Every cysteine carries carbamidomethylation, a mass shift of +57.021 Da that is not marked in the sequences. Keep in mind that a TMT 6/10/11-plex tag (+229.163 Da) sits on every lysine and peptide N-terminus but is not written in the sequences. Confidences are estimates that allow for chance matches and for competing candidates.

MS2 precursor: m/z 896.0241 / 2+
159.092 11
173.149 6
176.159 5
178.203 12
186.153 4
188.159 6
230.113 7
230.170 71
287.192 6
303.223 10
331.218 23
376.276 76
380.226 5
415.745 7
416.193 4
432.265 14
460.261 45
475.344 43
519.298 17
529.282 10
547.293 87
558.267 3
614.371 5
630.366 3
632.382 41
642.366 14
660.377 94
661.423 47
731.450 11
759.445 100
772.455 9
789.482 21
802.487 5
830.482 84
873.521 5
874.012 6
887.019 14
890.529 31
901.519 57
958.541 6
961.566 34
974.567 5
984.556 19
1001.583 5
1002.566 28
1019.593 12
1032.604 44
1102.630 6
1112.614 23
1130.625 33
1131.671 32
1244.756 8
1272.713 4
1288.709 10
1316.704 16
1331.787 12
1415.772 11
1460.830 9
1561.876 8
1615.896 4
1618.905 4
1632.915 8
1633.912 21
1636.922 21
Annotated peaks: 376.276 -> y1 +K, 475.344 -> y2 +V, 661.423 -> y3 +W, 789.482 -> y4 +Q, 890.529 -> y5 +T, 961.566 -> y6 +A, 1032.604 -> y7 +A, 1131.671 -> y8 +V, 1244.756 -> y9 +I, 1331.787 -> y10 +S, 1460.830 -> y11 +E, 331.218 -> b1 +T, 460.261 -> b2 +E, 547.293 -> b3 +S, 660.377 -> b4 +I, 759.445 -> b5 +V, 830.482 -> b6 +A, 901.519 -> b7 +A, 1002.566 -> b8 +T, 1130.625 -> b9 +Q, 1316.704 -> b10 +W, 1415.772 -> b11 +V, 772.455 -> y4-NH3, 614.371 -> y9-NH3++, 529.282 -> b3-H2O, 642.366 -> b4-H2O, 984.556 -> b8-H2O, 1112.614 -> b9-H2O, 303.223 -> a1, 432.265 -> a2, 519.298 -> a3, 632.382 -> a4, 731.450 -> a5, 802.487 -> a6, 873.521 -> a7, 974.567 -> a8, 1102.630 -> a9, 1288.709 -> a10, 887.019 -> parent-H2O++, 230.113 -> int TQ, 416.193 -> int TQW, 159.092 -> imm. W, 230.170 -> intact tag
Proposed peptide: TESIVAATQWVK
Confidence in the match: 0.99
Calculated monoisotopic mass: 1790.0344 Da
Precursor error: -0.4 ppm
Share of listed intensity explained: 89%
Cleavages seen: 11 of 11

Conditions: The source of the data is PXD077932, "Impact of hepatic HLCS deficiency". Organism of origin: Mus musculus. Conditions of this sample: run type: fraction series; material: liver; genotype: Hlcs floxed; time: 24 h fasted; tmt mix: eGFP-injected control and iCre-injected Hlcs liver knockout; fraction: 11. Protein digestion was performed with trypsin. Mass spectrometer Orbitrap Fusion Lumos, fragmentation HCD.